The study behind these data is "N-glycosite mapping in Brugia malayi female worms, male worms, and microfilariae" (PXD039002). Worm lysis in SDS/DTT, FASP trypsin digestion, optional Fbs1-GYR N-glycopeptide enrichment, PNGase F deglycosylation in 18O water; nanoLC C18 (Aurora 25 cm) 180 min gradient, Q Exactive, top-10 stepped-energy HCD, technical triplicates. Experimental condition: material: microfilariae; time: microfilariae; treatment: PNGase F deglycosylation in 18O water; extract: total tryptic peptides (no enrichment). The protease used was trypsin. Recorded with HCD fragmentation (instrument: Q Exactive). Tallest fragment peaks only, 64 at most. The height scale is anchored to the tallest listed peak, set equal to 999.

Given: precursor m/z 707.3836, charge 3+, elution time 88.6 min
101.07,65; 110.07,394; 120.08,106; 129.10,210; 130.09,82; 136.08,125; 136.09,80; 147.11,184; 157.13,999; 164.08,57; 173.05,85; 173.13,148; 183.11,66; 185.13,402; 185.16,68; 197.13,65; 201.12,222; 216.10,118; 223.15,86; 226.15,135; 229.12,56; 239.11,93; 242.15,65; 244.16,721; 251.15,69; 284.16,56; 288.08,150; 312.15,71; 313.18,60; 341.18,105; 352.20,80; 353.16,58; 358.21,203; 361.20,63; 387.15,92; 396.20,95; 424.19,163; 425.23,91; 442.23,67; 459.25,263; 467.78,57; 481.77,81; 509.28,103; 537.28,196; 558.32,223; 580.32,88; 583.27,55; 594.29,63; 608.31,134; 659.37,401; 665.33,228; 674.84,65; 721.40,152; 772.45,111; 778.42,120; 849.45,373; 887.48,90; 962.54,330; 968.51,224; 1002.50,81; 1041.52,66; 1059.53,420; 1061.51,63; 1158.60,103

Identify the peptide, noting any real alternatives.
1) ALANTHIQIVGDDLTVTNPK: 0.99

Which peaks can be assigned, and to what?
101.07 → immonium Q
110.07 → immonium H
129.10 → y1-H2O
130.09 → y1-NH3
147.11 → y1
157.13 → a2
173.05 → int. GD
173.13 → int. TV-CO
183.11 → int. TV-H2O
185.13 → b2
201.12 → int. TV
216.10 → int. NT
223.15 → int. HI-CO
226.15 → y2-H2O
229.12 → int. DL
239.11 → int. TH
242.15 → int. IQ
244.16 → y2
251.15 → int. HI
288.08 → int. GDD
341.18 → y3-NH3
352.20 → b4-H2O
353.16 → int. NTH
358.21 → y3
387.15 → int. VGDD
424.19 → int. ANTH
425.23 → b8^2+
442.23 → y4-NH3
459.25 → y4
481.77 → b9^2+
558.32 → y5
580.32 → a6
608.31 → b6
659.37 → y6
674.84 → b13^2+
721.40 → b7
772.45 → y7
849.45 → b8
887.48 → y8
962.54 → b9
968.51 → y18^2+
1002.50 → y9
1041.52 → y10-H2O
1059.53 → y10
1158.60 → y11

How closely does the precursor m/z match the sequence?
The computed m/z is 707.3831; the error is therefore +0.8 ppm.

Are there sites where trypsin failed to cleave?
There are none.